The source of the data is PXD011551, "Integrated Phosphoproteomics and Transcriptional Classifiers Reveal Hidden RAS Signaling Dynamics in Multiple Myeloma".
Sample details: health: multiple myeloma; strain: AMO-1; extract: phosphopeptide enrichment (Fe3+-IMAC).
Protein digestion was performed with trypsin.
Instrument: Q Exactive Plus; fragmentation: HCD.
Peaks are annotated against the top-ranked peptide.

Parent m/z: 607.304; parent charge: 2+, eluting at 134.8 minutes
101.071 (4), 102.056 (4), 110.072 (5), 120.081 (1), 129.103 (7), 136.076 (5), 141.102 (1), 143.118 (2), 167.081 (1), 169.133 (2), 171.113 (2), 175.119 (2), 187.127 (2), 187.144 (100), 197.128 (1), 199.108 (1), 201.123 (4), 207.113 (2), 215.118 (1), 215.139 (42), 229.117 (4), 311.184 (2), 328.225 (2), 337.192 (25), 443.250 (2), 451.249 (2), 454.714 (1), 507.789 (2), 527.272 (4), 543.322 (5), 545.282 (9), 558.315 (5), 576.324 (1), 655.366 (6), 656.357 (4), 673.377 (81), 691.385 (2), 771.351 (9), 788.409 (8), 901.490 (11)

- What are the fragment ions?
  771.351: y6, 215.139: b2, 328.225: b3, 443.250: b4, 129.103: y1-H2O, 576.324: y5-H3PO4, 673.377: y6-H3PO4, 337.192: y6-H3PO4^2, 788.409: y7-H3PO4, 901.490: y8-H3PO4, 451.249: y8-H3PO4^2, 507.789: y9-H3PO4^2, 197.128: b2-H2O, 187.144: a2, 558.315: precursor-H3PO4^2, 201.123: int(LD-CO), 229.117: int(LD), 311.184: int(PGR), 120.081: imm(F)

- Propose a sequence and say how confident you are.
  TLLDPGRFS[Phospho]K
ID confidence: high, 99%